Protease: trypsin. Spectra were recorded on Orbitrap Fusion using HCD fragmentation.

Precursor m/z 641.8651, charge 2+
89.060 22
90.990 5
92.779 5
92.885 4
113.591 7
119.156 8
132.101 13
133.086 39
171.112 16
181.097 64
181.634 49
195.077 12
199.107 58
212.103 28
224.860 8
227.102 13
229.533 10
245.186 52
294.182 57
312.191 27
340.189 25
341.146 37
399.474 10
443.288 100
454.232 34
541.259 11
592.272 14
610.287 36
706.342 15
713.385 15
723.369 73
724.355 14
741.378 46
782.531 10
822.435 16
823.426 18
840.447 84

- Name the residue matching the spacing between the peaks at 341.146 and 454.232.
  The gap equals 113.086 and corresponds to leucine or isoleucine (L/I), which has a residue mass of 113.084.

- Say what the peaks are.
  132.101 (y1 +L) | 245.186 (y2 +L) | 443.288 (y4 +PT) | 212.103 (b2 +NP) | 341.146 (b3 +E) | 454.232 (b4 +I) | 541.259 (b5 +S) | 741.378 (b7 +SL) | 840.447 (b8 +V) | 195.077 (b2-NH3) | 610.287 (b6-H2O) | 723.369 (b7-H2O) | 724.355 (b7-NH3) | 822.435 (b8-H2O) | 823.426 (b8-NH3) | 713.385 (a7) | 171.112 (int. PT-CO) | 181.097 (int. PT-H2O) | 199.107 (int. PT) | 227.102 (int. PE) | 294.182 (int. PTL-H2O) | 312.191 (int. PTL) | 340.189 (int. PEI)

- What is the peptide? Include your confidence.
  #1 NPEISSLVPTLL (0.99)